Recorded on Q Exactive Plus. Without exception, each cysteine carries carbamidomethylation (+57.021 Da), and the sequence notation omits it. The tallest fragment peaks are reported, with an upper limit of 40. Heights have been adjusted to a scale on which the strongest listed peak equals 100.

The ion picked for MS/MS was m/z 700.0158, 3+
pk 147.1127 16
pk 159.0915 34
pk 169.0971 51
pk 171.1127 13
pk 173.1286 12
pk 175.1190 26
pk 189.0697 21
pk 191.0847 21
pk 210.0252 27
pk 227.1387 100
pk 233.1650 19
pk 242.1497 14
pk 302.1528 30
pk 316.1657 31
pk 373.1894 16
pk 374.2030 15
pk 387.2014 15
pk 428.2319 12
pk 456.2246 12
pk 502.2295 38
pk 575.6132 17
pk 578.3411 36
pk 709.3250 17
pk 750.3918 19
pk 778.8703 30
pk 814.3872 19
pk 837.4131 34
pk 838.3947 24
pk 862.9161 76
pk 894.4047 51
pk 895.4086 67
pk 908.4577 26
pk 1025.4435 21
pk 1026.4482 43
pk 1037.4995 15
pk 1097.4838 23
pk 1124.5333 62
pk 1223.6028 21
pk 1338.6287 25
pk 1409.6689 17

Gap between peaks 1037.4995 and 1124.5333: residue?
It works out to 87.0338, which fits serine (S) (residue mass 87.0320).

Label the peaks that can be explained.
y1 at 147.1127, int. PA at 169.0971, b2 at 227.1387, int. FPA at 316.1657, b3 at 374.2030, int. PAFA at 387.2014, int. PAFAD at 502.2295, y17(3+) at 575.6132, y5 at 578.3411, y7 at 750.3918, y15(2+) at 778.8703, y16(2+) at 814.3872, y8 at 837.4131, y17(2+) at 862.9161, y9 at 908.4577, y10 at 1037.4995, y11 at 1124.5333, y12 at 1223.6028, y13 at 1338.6287, y14 at 1409.6689

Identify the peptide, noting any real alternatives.
(ac)-ALFPAFADVSEASGDGAFRK (99%)